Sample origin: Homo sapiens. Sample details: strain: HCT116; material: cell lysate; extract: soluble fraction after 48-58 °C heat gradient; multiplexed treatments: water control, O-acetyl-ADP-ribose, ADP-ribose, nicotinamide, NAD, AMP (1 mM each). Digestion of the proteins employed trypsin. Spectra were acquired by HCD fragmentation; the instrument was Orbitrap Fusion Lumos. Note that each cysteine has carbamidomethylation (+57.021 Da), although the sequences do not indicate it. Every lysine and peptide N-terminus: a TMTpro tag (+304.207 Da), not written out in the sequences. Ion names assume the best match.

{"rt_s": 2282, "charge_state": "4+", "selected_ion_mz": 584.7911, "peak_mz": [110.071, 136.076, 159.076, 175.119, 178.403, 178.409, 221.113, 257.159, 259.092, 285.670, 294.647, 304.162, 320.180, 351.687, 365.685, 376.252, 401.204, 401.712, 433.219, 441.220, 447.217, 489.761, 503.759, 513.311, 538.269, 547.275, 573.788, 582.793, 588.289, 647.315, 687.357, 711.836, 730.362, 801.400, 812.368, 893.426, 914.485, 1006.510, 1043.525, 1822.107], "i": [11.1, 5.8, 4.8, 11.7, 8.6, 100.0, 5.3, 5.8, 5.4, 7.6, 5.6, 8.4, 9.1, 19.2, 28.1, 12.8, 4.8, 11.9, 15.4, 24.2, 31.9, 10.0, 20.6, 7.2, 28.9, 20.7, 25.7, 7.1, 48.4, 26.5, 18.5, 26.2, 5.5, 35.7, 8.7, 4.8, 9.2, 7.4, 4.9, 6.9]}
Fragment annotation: 110.071 immonium H | 136.076 immonium Y | 159.076 int. SA | 175.119 y1 | 221.113 y3++ | 257.159 b2++ | 259.092 int. EE | 285.670 b3++ | 294.647 y4++ | 304.162 y2 | 365.685 b4++ | 376.252 b1 | 401.204 y6++ | 441.220 y3 | 447.217 b5++ | 503.759 b6++ | 513.311 b2 | 538.269 b7-H2O++ | 547.275 b7++ | 573.788 b8-H2O++ | 582.793 b8++ | 588.289 y4 | 647.315 b9++ | 687.357 y5 | 711.836 b10++ | 730.362 b4 | 801.400 y6 | 893.426 b5 | 914.485 y7 | 1006.510 b6 | 1043.525 y8
Proposed peptides: {"AHGCYLSAEELNVFHER": "99%"}
Modified residues: only the fixed ones | Monoisotopic mass: 2335.1340 Da | Mass error: +0.6 ppm | Explained intensity: 71% | Bonds covered: 16 of 16 | Protein match: Guanine deaminase (GDA, Q9Y2T3) | Position in protein: 278-294 | Taxon: Homo sapiens | Order not shown by the fragments: none